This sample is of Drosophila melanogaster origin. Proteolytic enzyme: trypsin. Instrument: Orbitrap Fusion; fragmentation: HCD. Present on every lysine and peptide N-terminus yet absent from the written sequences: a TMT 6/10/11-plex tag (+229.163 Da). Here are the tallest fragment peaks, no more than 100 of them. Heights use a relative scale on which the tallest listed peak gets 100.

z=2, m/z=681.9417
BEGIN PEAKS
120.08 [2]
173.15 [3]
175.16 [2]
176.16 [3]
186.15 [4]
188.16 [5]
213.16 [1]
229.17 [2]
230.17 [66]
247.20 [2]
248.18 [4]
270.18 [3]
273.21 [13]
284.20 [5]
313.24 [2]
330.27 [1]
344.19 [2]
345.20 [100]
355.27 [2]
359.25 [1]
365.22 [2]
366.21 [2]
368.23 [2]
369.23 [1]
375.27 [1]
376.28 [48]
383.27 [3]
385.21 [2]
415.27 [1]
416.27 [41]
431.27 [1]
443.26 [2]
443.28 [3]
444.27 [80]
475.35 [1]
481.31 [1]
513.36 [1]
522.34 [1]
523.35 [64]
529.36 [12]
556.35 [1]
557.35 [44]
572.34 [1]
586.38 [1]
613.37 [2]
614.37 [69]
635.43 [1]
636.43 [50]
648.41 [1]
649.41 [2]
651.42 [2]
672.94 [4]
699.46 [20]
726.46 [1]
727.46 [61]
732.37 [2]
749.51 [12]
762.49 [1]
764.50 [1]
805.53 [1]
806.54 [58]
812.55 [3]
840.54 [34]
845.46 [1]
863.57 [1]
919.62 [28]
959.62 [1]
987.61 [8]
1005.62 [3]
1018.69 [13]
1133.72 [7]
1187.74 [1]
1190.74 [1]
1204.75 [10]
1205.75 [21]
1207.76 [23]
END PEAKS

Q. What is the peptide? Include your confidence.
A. DVIGIIFK
Estimated probability: 99%
Lower-ranked matches: none

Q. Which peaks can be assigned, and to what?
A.
ion	m/z
y1	376.28
y2	523.35
y3	636.43
y4	749.51
y5	806.54
y6	919.62
y7	1018.69
b1	345.20
b2	444.27
b3	557.35
b4	614.37
b5	727.46
b6	840.54
b7	987.61
y1-NH3	359.25
a2	416.27
a3	529.36
a4	586.38
a5	699.46
a6	812.55
a7	959.62
p-H2O^2+	672.94
VI internal	213.16
VIG internal	270.18
IGI internal	284.20
VIGI internal	383.27
GIIF internal	431.27
immonium F	120.08
whole tag	230.17

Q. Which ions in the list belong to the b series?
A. b1, b2, b3, b4, b5, b6 and b7.

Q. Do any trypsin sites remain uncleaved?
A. The peptide contains none.

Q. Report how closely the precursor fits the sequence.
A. 0.0 ppm, based on a calculated m/z of 681.9417.